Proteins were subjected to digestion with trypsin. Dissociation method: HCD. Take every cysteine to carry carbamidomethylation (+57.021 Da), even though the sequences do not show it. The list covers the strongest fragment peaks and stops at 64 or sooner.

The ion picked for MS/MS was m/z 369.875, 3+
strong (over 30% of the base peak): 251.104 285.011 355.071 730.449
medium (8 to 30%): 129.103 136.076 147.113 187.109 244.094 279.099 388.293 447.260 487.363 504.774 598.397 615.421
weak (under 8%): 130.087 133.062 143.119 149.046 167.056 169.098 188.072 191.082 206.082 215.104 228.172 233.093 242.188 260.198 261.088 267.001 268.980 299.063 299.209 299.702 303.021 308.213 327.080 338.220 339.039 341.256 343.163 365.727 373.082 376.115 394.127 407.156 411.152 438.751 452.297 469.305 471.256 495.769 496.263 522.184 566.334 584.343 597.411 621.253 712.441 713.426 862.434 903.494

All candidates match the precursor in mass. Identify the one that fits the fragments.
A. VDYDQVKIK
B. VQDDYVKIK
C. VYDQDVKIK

A. Looking at matched b and y ions, we get 12 for A, 7 for B and 8 for C.

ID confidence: 99%
Peak labels: 147.11 = y(1) +K; 260.20 = y(2) +I; 388.29 = y(3) +K; 487.36 = y(4) +V; 615.42 = y(5) +Q; 308.21 = y(5)^2; 730.45 = y(6) +D; 365.73 = y(6)^2; 447.26 = y(7)^2 +Y; 504.77 = y(8)^2 +D; 215.10 = b(2) +VD; 621.25 = b(5) +YDQ; 129.10 = y(1)-H2O; 130.09 = y(1)-NH3; 242.19 = y(2)-H2O; 598.40 = y(5)-NH3; 299.70 = y(5)-NH3^2; 712.44 = y(6)-H2O; 713.43 = y(6)-NH3; 438.75 = y(7)-NH3^2; 495.77 = y(8)-H2O^2; 496.26 = y(8)-NH3^2; 187.11 = a(2); 341.26 = int VKI; 343.16 = int DQV; 394.13 = int DYD; 407.16 = int YDQ; 471.26 = int DQVK; 522.18 = int DYDQ; 136.08 = Y immonium